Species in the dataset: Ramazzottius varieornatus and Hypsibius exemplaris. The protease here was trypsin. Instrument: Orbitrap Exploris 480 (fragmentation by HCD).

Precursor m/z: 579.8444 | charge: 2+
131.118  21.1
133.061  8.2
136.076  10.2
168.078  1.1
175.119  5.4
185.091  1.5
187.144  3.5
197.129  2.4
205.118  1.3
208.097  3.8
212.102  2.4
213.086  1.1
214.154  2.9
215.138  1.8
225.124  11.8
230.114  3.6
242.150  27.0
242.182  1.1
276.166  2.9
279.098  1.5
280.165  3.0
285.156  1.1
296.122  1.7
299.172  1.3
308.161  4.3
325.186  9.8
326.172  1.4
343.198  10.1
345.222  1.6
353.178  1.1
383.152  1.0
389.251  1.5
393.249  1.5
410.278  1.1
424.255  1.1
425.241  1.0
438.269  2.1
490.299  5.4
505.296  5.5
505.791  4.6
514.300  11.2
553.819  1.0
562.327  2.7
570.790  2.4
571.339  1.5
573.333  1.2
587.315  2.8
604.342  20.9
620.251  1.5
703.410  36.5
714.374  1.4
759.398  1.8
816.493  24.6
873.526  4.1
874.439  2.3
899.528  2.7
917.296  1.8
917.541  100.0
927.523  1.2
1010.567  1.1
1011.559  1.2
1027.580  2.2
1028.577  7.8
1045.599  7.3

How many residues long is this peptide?
10 residues long.

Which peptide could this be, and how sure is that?
IQTIVNTITR
Confidence: 0.99
Other contenders: n/a

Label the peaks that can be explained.
- 175.119: y1
- 187.144: internal TI-CO
- 197.129: internal TI-H2O
- 212.102: internal QT-H2O
- 214.154: a2
- 215.138: internal TI
- 225.124: b2-NH3
- 230.114: internal QT
- 242.150: b2
- 276.166: y2
- 325.186: b3-H2O
- 326.172: b3-NH3
- 343.198: b3
- 389.251: y3
- 438.269: b4-H2O
- 490.299: y4
- 514.300: y9-H2O(2+)
- 587.315: y5-NH3
- 604.342: y5
- 703.410: y6
- 816.493: y7
- 899.528: y8-H2O
- 917.541: y8
- 1027.580: y9-H2O
- 1028.577: y9-NH3
- 1045.599: y9